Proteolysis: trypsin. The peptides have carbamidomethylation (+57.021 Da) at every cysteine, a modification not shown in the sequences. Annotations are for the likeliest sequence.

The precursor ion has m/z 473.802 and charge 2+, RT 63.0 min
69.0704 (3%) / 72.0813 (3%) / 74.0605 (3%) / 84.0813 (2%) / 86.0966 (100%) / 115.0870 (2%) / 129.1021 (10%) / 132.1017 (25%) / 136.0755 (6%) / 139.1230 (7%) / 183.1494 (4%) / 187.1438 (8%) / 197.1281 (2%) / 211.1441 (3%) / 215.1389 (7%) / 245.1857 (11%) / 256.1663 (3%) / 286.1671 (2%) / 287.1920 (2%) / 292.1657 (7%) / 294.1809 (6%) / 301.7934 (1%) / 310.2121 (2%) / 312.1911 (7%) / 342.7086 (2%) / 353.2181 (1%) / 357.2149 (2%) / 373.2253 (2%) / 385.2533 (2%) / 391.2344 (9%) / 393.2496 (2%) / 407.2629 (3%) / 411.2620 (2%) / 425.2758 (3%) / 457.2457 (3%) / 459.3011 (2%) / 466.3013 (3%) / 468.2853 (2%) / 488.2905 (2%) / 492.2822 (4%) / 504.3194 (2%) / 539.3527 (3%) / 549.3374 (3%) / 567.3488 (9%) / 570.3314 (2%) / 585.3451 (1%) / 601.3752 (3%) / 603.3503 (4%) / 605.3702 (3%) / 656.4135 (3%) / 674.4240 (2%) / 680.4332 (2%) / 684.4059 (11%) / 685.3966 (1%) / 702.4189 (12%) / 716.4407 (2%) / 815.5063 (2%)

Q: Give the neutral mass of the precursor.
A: The value is 945.589 Da, the product of (m/z − 1.00728) and 2.

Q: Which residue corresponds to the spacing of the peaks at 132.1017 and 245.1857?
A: Gap 113.0840: leucine or isoleucine (L/I), residue mass 113.0841.

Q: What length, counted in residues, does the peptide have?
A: Peptide length = 8 residues.

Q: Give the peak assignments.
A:
86.0966 → imm. L/I
132.1017 → y1
702.4189 → b6
245.1857 → y2
684.4059 → b6-H2O
391.2344 → b3
187.1438 → internal IT-CO
292.1657 → b2
215.1389 → internal IT
312.1911 → internal PIT
294.1809 → internal PIT-H2O
136.0755 → imm. Y
183.1494 → internal PI-CO
72.0813 → imm. V
211.1441 → internal PI
425.2758 → internal PITI
601.3752 → b5
74.0605 → imm. T
373.2253 → b3-H2O
815.5063 → b7
84.0813 → imm. K-NH3
197.1281 → internal VP
488.2905 → b4
411.2620 → internal VPIT
342.7086 → b6-H2O++
674.4240 → a6
310.2121 → internal VPI
685.3966 → b6-NH3

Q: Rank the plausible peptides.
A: YKVPITIL
Confidence: 99%
Not ruled out: -

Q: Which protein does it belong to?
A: Pyruvate decarboxylase (SMACR_03633, A0A8S9A2M8), residues 272 to 279.

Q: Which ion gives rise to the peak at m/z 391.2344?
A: m/z 391.2344 is due to b3, that is, the first 3 residues (YKV), charge 1+.

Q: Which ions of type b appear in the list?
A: b2, b3, b4, b5, b6 and b7.

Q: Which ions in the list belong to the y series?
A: y1 and y2.